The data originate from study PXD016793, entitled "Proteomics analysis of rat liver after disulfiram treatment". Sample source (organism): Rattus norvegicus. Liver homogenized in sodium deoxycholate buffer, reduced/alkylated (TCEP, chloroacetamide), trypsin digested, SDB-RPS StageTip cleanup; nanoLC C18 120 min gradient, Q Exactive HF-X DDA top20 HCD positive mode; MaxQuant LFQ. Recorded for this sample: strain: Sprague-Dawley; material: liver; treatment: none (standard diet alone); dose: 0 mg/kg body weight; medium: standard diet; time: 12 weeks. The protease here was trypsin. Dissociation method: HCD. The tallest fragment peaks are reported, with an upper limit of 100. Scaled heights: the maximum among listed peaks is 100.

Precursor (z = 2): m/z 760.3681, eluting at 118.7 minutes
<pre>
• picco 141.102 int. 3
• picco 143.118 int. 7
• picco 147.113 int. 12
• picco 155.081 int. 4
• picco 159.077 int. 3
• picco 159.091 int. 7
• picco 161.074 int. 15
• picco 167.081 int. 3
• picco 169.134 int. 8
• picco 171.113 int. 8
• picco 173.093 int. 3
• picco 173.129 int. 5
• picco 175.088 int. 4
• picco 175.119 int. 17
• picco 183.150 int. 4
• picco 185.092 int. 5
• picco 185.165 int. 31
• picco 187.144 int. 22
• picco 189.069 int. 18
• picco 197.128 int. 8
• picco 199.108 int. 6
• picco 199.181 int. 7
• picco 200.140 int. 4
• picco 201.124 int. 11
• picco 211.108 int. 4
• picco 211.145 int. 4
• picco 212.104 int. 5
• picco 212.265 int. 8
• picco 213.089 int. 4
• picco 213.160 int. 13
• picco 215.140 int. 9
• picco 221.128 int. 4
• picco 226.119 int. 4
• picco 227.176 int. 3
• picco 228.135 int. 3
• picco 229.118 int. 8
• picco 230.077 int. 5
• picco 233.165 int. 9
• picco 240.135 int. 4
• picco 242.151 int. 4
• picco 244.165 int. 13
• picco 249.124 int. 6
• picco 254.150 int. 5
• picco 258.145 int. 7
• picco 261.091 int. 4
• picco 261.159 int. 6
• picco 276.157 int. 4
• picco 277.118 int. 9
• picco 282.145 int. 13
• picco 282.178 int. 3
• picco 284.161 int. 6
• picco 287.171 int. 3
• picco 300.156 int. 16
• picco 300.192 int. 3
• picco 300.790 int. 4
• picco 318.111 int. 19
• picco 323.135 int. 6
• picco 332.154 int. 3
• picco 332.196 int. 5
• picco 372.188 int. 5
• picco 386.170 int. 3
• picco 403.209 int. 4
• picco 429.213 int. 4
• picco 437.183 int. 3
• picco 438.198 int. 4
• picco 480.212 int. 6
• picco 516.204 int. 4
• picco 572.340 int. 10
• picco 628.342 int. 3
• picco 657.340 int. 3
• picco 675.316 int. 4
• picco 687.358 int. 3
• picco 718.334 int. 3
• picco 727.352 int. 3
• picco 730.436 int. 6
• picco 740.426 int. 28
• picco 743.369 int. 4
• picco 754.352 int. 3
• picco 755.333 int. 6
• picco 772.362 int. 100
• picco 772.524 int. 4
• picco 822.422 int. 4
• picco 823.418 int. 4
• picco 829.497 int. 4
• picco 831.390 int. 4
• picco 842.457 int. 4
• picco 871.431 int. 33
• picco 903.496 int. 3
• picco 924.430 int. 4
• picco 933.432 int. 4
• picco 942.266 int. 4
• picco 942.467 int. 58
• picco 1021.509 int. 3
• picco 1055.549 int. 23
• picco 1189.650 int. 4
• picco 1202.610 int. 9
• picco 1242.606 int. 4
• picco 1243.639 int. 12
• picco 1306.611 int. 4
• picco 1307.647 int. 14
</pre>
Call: GMEFLAVPSSYYR (confidence 0.99)
Molecular formula: C70H102N16O20S | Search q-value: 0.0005 | Source protein: 4-hydroxyphenylpyruvate dioxygenase (Hpd, P32755) | Protein positions: 285-297 | Protein's organism: Rattus norvegicus | Order not fixed by the main ion series: G1-M2, S9-Y12
Peak identities:
ion	m/z
y6	772.362
y8	942.467
y7	871.431
y9	1055.549
b3	318.111
b2	189.069
y1	175.119
a2	161.074
y10	1202.610
int(VPS)	284.161
y6-NH3	755.333
int(FLA)	332.196
y5	675.316
y6-H2O	754.352